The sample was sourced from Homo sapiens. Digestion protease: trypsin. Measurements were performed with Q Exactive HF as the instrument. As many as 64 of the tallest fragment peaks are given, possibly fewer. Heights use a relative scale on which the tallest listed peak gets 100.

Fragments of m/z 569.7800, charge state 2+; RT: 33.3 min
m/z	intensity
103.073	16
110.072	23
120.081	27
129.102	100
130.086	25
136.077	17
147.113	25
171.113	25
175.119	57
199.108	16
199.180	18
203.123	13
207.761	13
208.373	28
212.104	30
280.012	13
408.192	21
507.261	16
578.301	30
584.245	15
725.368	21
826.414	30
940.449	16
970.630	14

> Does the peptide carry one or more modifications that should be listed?
Yes. Mods: carbamidomethylation on C8.

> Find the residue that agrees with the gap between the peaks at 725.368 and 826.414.
A residue mass of 101.048, that of threonine (T), matches the observed gap of 101.046.

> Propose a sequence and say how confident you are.
TPNTFAVC(cam)TK
Confidence in the match: 99%

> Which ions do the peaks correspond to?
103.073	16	?
110.072	23	?
120.081	27	F immonium
129.102	100	y1-H2O+
130.086	25	y1-NH3+
136.077	17	?
147.113	25	y1+
171.113	25	a2+
175.119	57	?
199.108	16	b2+
199.180	18	?
203.123	13	?
207.761	13	?
208.373	28	?
212.104	30	int(PN)
280.012	13	?
408.192	21	y3+
507.261	16	y4+
578.301	30	y5+
584.245	15	?
725.368	21	y6+
826.414	30	y7+
940.449	16	y8+
970.630	14	?

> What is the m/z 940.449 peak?
m/z 940.449 is due to y8+, that is, the last 8 residues (NTFAVCTK), charge 1+.

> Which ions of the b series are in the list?
b2.

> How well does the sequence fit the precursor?
The calculated m/z equals 569.7817; accordingly, the error equals -3.0 ppm.